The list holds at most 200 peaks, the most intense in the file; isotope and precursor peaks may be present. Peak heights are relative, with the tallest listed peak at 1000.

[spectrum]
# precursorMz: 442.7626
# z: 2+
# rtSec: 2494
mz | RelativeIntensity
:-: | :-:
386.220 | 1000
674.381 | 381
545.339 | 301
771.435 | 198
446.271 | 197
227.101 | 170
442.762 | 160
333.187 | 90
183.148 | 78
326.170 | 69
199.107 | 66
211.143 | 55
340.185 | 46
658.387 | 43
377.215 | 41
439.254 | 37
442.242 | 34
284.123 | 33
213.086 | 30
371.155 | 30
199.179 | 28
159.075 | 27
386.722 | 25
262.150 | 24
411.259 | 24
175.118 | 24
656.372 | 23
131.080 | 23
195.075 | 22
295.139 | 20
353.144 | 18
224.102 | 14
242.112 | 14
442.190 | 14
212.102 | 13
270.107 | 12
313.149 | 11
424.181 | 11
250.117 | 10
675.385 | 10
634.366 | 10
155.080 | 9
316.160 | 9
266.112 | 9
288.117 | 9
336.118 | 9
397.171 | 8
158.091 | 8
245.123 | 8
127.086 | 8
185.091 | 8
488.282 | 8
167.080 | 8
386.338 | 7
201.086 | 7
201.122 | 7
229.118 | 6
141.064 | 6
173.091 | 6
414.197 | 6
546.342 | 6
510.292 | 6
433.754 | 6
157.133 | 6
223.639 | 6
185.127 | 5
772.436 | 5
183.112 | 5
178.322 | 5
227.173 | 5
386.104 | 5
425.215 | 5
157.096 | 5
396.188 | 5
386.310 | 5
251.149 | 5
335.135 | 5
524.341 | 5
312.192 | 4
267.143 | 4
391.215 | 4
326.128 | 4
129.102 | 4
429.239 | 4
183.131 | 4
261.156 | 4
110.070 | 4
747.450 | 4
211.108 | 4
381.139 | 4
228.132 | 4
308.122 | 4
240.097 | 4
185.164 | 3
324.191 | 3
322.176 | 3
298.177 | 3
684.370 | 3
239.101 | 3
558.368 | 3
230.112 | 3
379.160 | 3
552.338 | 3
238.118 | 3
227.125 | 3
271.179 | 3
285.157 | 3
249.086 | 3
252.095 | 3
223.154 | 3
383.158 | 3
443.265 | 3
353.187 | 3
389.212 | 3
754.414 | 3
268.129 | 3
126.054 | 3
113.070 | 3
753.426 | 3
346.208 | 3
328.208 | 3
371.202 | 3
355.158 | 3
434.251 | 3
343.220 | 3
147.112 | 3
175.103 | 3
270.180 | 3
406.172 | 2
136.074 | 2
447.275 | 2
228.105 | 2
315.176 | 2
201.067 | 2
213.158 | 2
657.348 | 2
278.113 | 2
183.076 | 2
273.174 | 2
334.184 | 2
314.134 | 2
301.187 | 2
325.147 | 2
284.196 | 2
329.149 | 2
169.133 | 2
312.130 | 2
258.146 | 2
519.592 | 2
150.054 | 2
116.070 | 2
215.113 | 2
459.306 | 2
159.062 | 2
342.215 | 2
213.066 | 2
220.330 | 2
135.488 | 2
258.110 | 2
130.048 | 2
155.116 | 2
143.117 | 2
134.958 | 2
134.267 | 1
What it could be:
1. LPEVIASR, probability 0.99
Modifications: none
Molecular formula: C39H69N11O12
Calculated monoisotopic mass: 883.5127 Da
Precursor mass error: -2.3 ppm
Explained intensity: 82%
Backbone bonds with an ion: 7 of 7
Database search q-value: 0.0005
Source protein: Uncharacterized protein (FGENESH: predicted gene_10.91, A0A0K3CKD2)
Protein's organism: Rhodotorula toruloides
Observed mass: 883.511 Da
Residues the ladder does not order: none
Assigned peaks: 131.080 internal AS-CO, 141.064 internal AS-H2O, 157.133 internal IA-CO, 158.091 y1-NH3, 159.075 internal AS, 175.118 y1, 183.148 a2, 185.127 internal IA, 185.164 internal VI-CO, 199.107 internal PE-CO, 201.122 internal EV-CO, 211.108 internal EV-H2O, 211.143 b2, 213.158 internal VI, 223.639 y4²⁺, 227.101 internal PE, 228.105 internal PE M+1, 229.118 internal EV, 245.123 y2-NH3, 262.150 y2, 273.174 y5²⁺, 312.192 a3, 315.176 y3-H2O, 316.160 y3-NH3, 322.176 b3-H2O, 326.170 internal PEV, 333.187 y3, 340.185 b3, 377.215 y7-H2O²⁺, 386.220 y7²⁺, 386.722 y7²⁺ M+1, 411.259 a4, 429.239 y4-NH3, 433.754 parent-H2O²⁺, 439.254 b4, 442.762 parent²⁺, 443.265 parent²⁺ M+1, 446.271 y4, 447.275 y4 M+1, 510.292 internal PEVIA, 524.341 a5, 545.339 y5, 546.342 y5 M+1, 552.338 b5, 656.372 y6-H2O, 657.348 y6-NH3, 674.381 y6, 675.385 y6 M+1, 753.426 y7-H2O, 754.414 y7-NH3, 771.435 y7, 772.436 y7 M+1
Apparently also in the isolation window: LIGIVQNK, 2+, precursor 442.78. Ions: 147.112 y1, 227.173 b2, 261.156 y2, 284.196 b3, 389.212 y3, 488.282 y4, 658.387 y6

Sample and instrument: Organisms in this study: Yarrowia lipolytica and Rhodotorula toruloides. Experimental condition: strain: IFO0880; material: cells; method: label-free data-dependent acquisition, Orbitrap Fusion Lumos. The proteins had been digested by trypsin. The data were collected using HCD fragmentation.